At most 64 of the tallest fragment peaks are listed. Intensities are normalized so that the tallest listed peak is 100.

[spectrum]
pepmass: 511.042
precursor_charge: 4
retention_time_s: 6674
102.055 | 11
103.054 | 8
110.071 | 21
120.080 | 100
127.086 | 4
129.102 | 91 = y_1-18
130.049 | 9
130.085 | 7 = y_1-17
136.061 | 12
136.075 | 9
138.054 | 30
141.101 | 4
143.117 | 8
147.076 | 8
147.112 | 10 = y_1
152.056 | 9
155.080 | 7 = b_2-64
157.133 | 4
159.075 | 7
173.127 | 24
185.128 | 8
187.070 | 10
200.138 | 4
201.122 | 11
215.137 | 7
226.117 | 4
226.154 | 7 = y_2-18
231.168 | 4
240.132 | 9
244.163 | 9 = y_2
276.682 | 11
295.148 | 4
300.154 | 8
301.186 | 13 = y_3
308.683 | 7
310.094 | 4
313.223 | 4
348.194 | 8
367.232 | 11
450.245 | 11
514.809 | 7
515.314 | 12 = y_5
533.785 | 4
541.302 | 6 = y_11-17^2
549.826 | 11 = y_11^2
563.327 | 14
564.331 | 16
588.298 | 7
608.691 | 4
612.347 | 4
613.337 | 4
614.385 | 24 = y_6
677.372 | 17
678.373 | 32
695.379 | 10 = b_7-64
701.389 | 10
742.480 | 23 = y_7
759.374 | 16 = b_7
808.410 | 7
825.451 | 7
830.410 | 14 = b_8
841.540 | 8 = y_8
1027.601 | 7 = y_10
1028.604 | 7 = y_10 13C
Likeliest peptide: AM(ox)LRGVDALADAVKVTLGPK - 0.99
Calculated mass: 2040.1401 Da; Matched intensity: 35%; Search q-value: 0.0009; Organism: Bacillus subtilis

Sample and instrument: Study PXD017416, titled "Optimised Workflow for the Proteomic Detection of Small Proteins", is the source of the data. Sample from Bacillus subtilis subsp. subtilis str. 168. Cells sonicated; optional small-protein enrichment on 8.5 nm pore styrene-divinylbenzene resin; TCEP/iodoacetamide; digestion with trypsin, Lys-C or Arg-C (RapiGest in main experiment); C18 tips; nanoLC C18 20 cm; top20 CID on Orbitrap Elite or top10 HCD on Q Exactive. Experimental condition: strain: 168 trp+; material: cells (intracellular proteins); extract: Lys-C digest; method: Q Exactive, HCD. Protease for the digest: trypsin. Precursors were fragmented using HCD.